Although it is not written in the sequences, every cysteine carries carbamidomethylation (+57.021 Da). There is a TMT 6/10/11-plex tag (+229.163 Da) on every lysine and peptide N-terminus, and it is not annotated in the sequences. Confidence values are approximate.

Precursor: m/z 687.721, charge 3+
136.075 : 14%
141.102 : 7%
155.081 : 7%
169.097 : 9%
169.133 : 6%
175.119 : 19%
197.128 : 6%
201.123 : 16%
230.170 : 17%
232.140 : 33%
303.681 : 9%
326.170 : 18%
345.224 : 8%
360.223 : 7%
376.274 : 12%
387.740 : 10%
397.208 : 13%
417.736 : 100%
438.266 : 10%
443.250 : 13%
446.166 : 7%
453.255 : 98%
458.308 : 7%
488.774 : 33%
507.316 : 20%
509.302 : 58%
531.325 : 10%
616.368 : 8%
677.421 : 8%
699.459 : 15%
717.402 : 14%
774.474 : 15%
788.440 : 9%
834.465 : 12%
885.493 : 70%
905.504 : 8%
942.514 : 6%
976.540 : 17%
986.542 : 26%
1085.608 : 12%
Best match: HAAPLDAAVTPAWATALR (prob. 0.99)
Theoretical neutral mass: 2060.1370 Da
Intensity explained: 77%
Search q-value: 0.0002
Order taken from the database: H1-A2, A14-L17
Annotated peaks: 175.119: y1 +R, 531.325: y5, 717.402: y6 +W, 788.440: y7 +A, 885.493: y8 +P, 443.250: y8++, 986.542: y9 +T, 1085.608: y10 +V, 438.266: b2 +HA, 509.302: b3 +A, 303.681: b4++ +P, 360.223: b5++ +L, 834.465: b6 +D, 417.736: b6++, 905.504: b7 +A, 453.255: b7++, 976.540: b8 +A, 488.774: b8++, 141.102: internal AP-CO, 169.097: internal AP, 201.123: internal VT, 326.170: internal PLD, 397.208: internal APLD, 230.170: intact tag

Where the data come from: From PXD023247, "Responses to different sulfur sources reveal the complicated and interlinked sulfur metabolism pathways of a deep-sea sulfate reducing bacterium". The analysed material came from Oceanidesulfovibrio marinus. Sample details: run type: fraction series; strain: CS1; material: cells. The digestion used trypsin. Spectra were acquired by HCD fragmentation; the instrument was Q Exactive Plus.